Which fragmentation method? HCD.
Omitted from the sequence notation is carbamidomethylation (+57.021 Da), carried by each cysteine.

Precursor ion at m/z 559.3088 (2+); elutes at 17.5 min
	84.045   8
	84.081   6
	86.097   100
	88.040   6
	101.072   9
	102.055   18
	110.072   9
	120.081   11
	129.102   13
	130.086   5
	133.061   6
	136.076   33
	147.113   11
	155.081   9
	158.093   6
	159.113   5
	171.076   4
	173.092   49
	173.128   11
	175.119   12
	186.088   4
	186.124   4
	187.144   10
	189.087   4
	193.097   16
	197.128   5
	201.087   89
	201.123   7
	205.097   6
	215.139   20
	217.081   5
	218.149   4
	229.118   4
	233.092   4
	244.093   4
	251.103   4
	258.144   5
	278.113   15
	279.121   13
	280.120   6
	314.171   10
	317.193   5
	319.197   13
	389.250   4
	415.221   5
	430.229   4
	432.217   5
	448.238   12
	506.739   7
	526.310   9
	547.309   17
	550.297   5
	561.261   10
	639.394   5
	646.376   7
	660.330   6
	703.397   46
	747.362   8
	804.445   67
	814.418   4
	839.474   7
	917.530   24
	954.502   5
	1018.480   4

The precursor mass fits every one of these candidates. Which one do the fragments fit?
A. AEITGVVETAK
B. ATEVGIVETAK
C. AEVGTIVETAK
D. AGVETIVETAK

Option A: AEITGVVETAK.

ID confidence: 99%
Fragment annotation:
147.11 y1
218.15 y2
319.20 y3
448.24 y4
547.31 y5
646.38 y6
703.40 y7
804.45 y8
917.53 y9
201.09 b2
314.17 b3
415.22 b4
129.10 y1-H2O
130.09 y1-NH3
201.12 y2-NH3
430.23 y4-H2O
173.09 a2
550.30 prec-H2O++
187.14 internal-IT-CO
197.13 internal-IT-H2O
215.14 internal-IT
229.12 internal-VE
258.14 internal-TGV
84.05 E-H2O immonium
84.08 K-NH3 immonium
86.10 L/I immonium
102.06 E immonium